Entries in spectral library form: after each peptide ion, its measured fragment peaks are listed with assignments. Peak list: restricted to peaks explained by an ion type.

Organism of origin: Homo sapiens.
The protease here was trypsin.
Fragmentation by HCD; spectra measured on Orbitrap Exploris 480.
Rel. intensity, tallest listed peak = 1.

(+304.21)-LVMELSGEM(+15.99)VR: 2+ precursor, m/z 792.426
112.087 0.141 Imm-R-NH3
158.093 0.194 y1-NH3
175.119 1.000 y1
257.161 0.128 y2-NH3
274.188 0.207 y2
305.215 0.476 cleaved tag
357.224 0.273 y3-CH4SO
390.304 0.288 a1
418.299 0.684 b1
517.367 0.353 b2
648.408 0.217 b3
743.405 0.321 y7-CH4SO
760.427 0.692 prec-CH4SO^2
777.450 0.448 b4
890.534 0.180 b5
1003.487 0.321 y9-CH4SO
1102.556 0.351 y10-CH4SO
Conf.: confident

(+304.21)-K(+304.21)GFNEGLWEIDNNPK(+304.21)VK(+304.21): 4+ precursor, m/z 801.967
120.081 0.235 Imm-F
159.092 0.367 Imm-W
305.215 0.712 cleaved tag
451.320 1.000 y1
540.375 0.377 y4^2
550.389 0.503 y2
592.850 0.249 b5^2
621.360 0.520 b6^2
677.902 0.550 b7^2
770.940 0.256 b8^2
835.464 0.274 b9^2
1079.742 0.359 y4
Conf.: confident

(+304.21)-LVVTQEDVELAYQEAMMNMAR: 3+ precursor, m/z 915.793
136.076 0.334 Imm-Y
175.119 0.244 y1
212.102 0.097 internal-TQ-H2O
230.114 0.143 internal-TQ
258.109 0.252 internal-QE
418.299 0.306 b1
474.185 0.169 internal-TQED
517.367 0.625 b2
616.436 1.000 b3
699.469 0.132 b4-H2O
717.484 0.352 b4
824.358 0.139 y7
974.587 0.177 b6
1089.609 0.404 b7
1244.523 0.219 y10
1315.561 0.148 y11
1317.724 0.121 b9
Conf.: confident

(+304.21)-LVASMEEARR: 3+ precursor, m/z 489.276
112.087 0.205 Imm-R-NH3
158.093 0.090 y1-NH3
175.119 1.000 y1
266.154 0.105 y4^2
305.214 0.506 cleaved tag
390.304 0.134 a1
418.298 0.533 b1
517.367 0.352 b2
588.403 0.149 b3
861.390 0.142 y7-NH3
932.425 0.194 y8-NH3
949.451 0.130 y8
1031.494 0.238 y9-NH3
1048.520 0.089 y9
Conf.: confident